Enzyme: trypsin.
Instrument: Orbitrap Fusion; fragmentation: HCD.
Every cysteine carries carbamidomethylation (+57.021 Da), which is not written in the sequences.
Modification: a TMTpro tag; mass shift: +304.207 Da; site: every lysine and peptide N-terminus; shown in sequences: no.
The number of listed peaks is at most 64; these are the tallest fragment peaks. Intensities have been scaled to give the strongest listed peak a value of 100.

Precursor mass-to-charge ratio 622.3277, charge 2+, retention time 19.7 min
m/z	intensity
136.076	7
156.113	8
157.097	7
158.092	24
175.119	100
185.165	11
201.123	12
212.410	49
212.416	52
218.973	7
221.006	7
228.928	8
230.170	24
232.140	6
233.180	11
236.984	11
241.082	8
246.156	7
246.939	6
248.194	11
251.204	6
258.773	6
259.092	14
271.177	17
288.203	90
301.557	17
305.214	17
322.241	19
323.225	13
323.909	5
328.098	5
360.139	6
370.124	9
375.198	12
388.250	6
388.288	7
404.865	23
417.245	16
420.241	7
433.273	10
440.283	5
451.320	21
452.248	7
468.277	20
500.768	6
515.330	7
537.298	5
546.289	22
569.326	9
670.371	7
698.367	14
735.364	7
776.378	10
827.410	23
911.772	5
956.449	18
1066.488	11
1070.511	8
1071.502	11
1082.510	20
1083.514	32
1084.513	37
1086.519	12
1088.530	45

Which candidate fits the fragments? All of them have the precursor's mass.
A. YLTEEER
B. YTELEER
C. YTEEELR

Answer C: YTEEELR. Compare the matched b and y ions: 3 for A, 6 for B and 10 for C.

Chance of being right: 99%
Fragment matches: 136.08: immonium Y, 158.09: y1-NH3, 175.12: y1, 271.18: y2-NH3, 288.20: y2, 305.21: intact tag, 360.14: internal-TEE, 417.25: y3, 440.28: a1, 468.28: b1, 546.29: y4, 569.33: b2, 670.37: a3, 698.37: b3, 776.38: y6, 827.41: b4, 956.45: b5